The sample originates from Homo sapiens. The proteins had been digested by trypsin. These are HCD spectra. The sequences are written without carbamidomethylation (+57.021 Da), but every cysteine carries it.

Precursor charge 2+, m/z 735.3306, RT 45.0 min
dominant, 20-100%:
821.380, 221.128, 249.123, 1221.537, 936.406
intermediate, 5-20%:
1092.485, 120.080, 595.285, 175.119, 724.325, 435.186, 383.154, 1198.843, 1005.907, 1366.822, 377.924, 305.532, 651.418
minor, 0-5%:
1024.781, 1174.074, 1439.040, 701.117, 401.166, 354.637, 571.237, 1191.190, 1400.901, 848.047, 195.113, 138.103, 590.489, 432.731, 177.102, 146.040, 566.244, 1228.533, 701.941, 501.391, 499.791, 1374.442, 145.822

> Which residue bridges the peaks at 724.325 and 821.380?
Observed difference: 97.055. Matching residue: proline (P). Residue mass: 97.053.

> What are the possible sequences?
TFEGVDPQ(deam)TTSMR (confidence 99%)

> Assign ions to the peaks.
175.12 y1
595.29 y5
724.33 y6
821.38 y7
936.41 y8
1221.54 y11
249.12 b2
435.19 b4
221.13 a2
401.17 EGVD internal
120.08 F immonium